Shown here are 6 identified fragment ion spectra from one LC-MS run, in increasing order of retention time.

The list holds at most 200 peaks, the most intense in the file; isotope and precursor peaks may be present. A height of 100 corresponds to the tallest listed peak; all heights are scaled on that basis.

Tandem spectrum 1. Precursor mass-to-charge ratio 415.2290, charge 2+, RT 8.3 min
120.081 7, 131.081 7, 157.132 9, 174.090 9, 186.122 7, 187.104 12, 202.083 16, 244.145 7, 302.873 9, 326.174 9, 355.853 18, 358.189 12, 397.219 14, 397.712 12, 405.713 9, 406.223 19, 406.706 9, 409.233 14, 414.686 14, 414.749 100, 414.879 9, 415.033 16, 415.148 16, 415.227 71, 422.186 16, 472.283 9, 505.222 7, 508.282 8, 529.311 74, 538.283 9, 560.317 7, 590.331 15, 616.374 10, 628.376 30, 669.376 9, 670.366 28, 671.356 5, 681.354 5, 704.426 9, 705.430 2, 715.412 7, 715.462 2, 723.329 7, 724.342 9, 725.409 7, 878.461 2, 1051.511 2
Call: NSVGSLPR - 98%
Peak labels: a2 (174.090) | b2 (202.083) | p-18^2 (406.223) | y5 (529.311) | y6 (628.376) | y7 (715.412)

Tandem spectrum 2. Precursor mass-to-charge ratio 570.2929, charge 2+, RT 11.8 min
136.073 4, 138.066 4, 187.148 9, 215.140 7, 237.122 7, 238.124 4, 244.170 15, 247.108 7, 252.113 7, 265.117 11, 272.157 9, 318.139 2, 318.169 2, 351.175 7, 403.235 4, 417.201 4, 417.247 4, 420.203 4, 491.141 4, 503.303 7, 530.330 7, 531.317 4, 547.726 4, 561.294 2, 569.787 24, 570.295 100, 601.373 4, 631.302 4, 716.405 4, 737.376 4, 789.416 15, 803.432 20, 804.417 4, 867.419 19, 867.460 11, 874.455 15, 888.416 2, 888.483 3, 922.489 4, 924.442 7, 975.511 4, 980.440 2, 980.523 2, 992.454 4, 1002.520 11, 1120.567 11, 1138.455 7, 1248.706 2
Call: HNVSLADVER - 85%
Peak labels: b2 (252.113) | b3 (351.175) | y3 (403.235) | b4-18 (420.203) | p-18^2 (561.294) | p^2 (570.295) | b7 (737.376) | y7 (789.416) | y8 (888.483) | y9 (1002.520)
Probably co-isolated: YTASDAIAQAK/2 at m/z 569.79, with y4 (417.247) | y5 (530.330) | y6 (601.373) | y8 (803.432) | y10 (975.511)

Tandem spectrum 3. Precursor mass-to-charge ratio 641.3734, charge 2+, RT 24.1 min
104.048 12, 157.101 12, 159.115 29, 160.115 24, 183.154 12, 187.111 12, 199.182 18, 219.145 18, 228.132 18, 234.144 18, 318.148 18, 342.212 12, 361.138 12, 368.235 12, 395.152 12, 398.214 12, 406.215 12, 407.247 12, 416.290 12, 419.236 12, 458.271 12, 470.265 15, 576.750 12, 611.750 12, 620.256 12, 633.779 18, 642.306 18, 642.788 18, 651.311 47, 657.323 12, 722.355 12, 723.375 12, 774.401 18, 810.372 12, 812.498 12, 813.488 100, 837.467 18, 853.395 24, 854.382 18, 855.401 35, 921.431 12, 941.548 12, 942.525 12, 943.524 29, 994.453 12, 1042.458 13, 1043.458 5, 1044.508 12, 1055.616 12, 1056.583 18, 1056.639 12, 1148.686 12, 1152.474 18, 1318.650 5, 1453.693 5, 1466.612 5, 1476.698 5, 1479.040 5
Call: AGVLEPEGIVGIK - 90%
Peak labels: b3 (228.132) | y4 (416.290) | b5 (470.265) | y8 (812.498) | y9 (941.548)

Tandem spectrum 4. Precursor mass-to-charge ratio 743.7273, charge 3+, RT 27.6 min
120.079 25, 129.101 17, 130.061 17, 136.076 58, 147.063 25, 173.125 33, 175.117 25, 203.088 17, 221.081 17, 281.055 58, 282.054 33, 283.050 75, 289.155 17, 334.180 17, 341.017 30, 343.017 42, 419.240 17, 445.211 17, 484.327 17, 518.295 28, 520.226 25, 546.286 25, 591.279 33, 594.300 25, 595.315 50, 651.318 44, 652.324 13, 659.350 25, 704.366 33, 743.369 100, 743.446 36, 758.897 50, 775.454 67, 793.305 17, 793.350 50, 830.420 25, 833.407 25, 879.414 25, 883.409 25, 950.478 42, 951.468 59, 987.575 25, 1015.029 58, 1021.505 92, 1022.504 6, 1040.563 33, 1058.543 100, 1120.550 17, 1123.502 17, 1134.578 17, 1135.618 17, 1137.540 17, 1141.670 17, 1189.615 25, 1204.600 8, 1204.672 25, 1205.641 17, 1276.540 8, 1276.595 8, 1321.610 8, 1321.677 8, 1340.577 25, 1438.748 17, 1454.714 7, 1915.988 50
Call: LSLSYEHPIPETSLESIVSK - 90%
Peak labels: y1-18 (129.101) | immonium Y (136.076) | a2 (173.125) | b5-18 (546.286) | y11^2 (595.315) | y7 (775.454) | b7 (830.420) | y18^2 (1015.029) | y19^2 (1058.543) | y11 (1189.615) | b13 (1454.714) | y17 (1915.988)

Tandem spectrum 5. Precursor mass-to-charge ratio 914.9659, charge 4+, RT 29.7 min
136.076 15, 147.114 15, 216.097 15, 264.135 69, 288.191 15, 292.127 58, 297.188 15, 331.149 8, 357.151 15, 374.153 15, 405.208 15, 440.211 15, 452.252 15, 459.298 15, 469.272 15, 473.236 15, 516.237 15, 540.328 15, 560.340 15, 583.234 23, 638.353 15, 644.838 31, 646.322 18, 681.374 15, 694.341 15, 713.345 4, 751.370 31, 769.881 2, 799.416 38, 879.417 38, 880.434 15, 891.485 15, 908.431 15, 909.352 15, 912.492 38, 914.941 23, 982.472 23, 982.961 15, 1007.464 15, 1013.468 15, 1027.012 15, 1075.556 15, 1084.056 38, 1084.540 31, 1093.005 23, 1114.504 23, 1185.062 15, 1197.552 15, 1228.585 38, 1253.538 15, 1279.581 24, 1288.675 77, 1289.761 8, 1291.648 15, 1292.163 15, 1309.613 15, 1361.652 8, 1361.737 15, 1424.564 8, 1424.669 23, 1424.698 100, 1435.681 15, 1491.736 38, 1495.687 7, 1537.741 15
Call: VLQQLGC[Carbamidomethyl]LYSQAEPAKPDQNQPFQQDLTQALK - 90%
Peak labels: immonium Y (136.076) | y1 (147.114) | b4-17 (452.252) | y4 (459.298) | b4 (469.272) | y5 (560.340) | y11^2 (644.838) | b7 (799.416) | b8 (912.492) | y18-17^2 (1027.012) | b9 (1075.556) | y19^2 (1084.056) | b21^2 (1185.062) | y11 (1288.675) | y23^2 (1291.648)

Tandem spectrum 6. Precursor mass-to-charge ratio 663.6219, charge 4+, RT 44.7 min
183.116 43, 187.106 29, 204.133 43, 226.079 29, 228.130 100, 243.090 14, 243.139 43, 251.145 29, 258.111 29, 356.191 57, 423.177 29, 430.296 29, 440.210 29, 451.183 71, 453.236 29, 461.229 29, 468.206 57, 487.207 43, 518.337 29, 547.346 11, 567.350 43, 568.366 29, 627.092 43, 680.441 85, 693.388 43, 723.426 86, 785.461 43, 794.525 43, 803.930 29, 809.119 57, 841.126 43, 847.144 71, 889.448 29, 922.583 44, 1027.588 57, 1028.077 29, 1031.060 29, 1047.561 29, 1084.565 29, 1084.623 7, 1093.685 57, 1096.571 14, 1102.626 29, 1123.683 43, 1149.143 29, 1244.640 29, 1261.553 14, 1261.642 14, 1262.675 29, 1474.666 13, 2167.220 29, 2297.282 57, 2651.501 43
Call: LNQELEDLKIESFGLELLHLIGK - 90%
Peak labels: y2-17 (187.106) | y2 (204.133) | b2 (228.130) | b3 (356.191) | y4 (430.296) | b4-17 (468.206) | y9^2 (518.337) | y5 (567.350) | y6 (680.441) | y8 (922.583) | y18^2 (1027.588) | b22-17^2 (1244.640) | y19 (2167.220)

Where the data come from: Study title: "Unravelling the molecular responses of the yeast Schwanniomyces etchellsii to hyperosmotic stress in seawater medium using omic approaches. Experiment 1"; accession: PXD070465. Digestion of the proteins employed trypsin. Which instrument? TripleTOF 6600+.